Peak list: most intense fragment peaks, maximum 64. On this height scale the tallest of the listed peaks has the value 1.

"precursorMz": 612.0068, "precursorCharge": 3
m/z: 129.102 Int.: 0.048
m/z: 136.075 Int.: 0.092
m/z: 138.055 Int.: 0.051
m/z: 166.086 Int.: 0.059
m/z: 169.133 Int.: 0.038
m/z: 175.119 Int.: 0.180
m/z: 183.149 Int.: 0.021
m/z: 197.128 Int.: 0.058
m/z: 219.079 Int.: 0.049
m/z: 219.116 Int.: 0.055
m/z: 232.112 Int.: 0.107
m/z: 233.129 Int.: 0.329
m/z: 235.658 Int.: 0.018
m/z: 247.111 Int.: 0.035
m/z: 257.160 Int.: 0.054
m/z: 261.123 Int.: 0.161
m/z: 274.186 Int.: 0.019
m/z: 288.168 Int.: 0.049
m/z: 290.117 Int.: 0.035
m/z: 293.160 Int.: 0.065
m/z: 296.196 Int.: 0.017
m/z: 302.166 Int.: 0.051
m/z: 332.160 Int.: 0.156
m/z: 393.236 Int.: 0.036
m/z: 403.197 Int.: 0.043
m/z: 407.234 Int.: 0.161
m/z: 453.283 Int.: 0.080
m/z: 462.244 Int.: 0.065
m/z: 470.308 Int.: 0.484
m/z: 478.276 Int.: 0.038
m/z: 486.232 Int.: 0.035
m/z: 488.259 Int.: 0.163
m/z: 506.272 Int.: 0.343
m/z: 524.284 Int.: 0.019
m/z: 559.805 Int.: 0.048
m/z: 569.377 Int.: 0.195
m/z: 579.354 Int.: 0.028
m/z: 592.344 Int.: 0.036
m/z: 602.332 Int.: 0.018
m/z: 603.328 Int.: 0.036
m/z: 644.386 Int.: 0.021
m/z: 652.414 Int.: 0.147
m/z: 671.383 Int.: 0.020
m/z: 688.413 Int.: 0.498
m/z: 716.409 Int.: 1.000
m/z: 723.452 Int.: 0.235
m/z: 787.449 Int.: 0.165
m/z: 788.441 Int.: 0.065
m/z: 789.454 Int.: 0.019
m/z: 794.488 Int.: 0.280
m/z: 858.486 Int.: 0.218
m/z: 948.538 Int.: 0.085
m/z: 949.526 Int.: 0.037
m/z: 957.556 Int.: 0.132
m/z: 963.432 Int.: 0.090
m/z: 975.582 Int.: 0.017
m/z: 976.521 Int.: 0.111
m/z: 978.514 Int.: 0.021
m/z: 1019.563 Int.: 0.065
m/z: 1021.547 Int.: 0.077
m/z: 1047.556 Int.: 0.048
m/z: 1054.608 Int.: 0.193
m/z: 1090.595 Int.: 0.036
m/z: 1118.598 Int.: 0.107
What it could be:
  RFTTPLPYAAM[Oxidation]VPVVR, probability 99%
Modifications: oxidation on M11 | Share of listed intensity explained: 87% | Protein match: Reelin (DPMN_004902, A0A9D4RW06) | Residues: 750-765 | Organism: Dreissena polymorpha | Precursor neutral mass: 1832.999 Da | Order not shown by the fragments: R1-T4, P13-V14
Identified fragments:
136.075	imm Y
169.133	internal VP-CO
175.119	y1
197.128	internal VP
219.079	internal AM[Oxidation]
219.116	internal M[Oxidation]V-CO
233.129	internal PY-CO
235.658	y4++
247.111	internal M[Oxidation]V
257.160	y2-NH3
261.123	internal PY
274.186	y2
290.117	internal AAM[Oxidation]
293.160	b5-H2O++
296.196	internal VPV
302.166	b5++
332.160	internal PYA
403.197	internal PYAA
407.234	b7++
453.283	y4-NH3
470.308	y4
478.276	a4
488.259	b4-H2O
506.272	b4
524.284	b9++
559.805	b10++
569.377	y5
603.328	b5
652.414	y6-CH4SO
688.413	a6
716.409	b6
723.452	y7-CH4SO
787.449	y7
794.488	y8-CH4SO
858.486	y8
957.556	y9-CH4SO
976.521	b8
1019.563	a9
1021.547	y9
1047.556	b9
1054.608	y10-CH4SO
1118.598	b10

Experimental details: organism=Dreissena polymorpha. The protein sample was treated with trypsin for digestion. Instrument = Q Exactive HF.